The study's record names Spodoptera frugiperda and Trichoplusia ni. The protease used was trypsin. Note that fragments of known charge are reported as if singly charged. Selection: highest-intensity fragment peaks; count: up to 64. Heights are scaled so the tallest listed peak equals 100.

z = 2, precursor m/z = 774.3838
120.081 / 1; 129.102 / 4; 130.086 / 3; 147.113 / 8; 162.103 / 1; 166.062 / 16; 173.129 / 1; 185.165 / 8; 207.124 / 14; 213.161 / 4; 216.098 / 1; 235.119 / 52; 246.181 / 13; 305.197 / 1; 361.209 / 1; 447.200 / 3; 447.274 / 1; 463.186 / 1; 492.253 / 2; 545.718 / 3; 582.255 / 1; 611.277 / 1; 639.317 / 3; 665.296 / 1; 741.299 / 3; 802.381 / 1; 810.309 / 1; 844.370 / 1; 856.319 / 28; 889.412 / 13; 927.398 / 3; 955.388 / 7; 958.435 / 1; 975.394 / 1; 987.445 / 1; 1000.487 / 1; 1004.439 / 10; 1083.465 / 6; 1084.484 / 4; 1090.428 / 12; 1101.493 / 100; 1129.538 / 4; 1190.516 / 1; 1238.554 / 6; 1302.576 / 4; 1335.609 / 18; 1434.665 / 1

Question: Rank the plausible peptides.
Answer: {"LVPHPN[Deamidated]SYFMDVK": "firm, 99%"}

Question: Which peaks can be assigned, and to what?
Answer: 120.08 (imm(F)) | 129.10 (y1-H2O) | 130.09 (y1-NH3) | 147.11 (y1) | 185.17 (a2) | 207.12 (int PH-CO) | 213.16 (b2) | 235.12 (int PH) | 246.18 (y2) | 361.21 (y3) | 447.20 (int PHPN[Deamidated]) | 447.27 (b4) | 463.19 (int PN[Deamidated]SY) | 492.25 (y4) | 639.32 (y5) | 802.38 (y6) | 889.41 (y7) | 1004.44 (y8) | 1101.49 (y9) | 1238.55 (y10) | 1302.58 (b11) | 1335.61 (y11) | 1434.67 (y12)

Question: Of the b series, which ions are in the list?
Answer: b2, b4 and b11.